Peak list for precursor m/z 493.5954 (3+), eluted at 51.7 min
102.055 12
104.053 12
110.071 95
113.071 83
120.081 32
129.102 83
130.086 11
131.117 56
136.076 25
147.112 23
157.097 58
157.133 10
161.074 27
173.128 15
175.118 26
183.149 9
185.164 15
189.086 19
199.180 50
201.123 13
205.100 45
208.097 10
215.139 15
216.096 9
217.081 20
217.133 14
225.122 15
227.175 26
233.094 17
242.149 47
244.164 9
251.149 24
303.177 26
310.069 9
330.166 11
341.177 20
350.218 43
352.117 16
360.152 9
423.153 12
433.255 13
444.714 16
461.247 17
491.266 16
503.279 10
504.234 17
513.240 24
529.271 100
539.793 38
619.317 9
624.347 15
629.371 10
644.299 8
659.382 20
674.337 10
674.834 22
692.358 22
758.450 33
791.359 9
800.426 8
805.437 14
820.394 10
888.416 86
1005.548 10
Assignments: 175.118 -> y1+ +R, 303.177 -> y2+ +Q, 529.271 -> y4+ +PE, 644.299 -> y5+ +D, 791.359 -> y6+ +F, 888.416 -> y7+ +P, 444.714 -> y7++, 513.240 -> y8++ +H, 619.317 -> y10++ +VL, 242.149 -> b2+ +LQ, 208.097 -> y3-NH3++, 504.234 -> y8-H2O++, 674.337 -> y11-H2O++, 674.834 -> y11-NH3++, 225.122 -> b2-NH3+, 350.218 -> internal-VLH, 360.152 -> internal-PFD, 102.055 -> immonium E, 110.071 -> immonium H, 120.081 -> immonium F
Assignment: LQVLHPFDPEQR (prob. 99%)
Modified residues: none
Elemental formula: C67H103N19O19
Bond coverage: 8 of 11
Protein: E3 ubiquitin-protein ligase makorin-2 (MKRN2, Q9H000)
Position in protein: 198-209
Protein's organism: Homo sapiens

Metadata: Sample organism: Homo sapiens. Proteins were cut into peptides with trypsin. For these measurements the instrument was Q Exactive HF-X and fragmentation was done by HCD.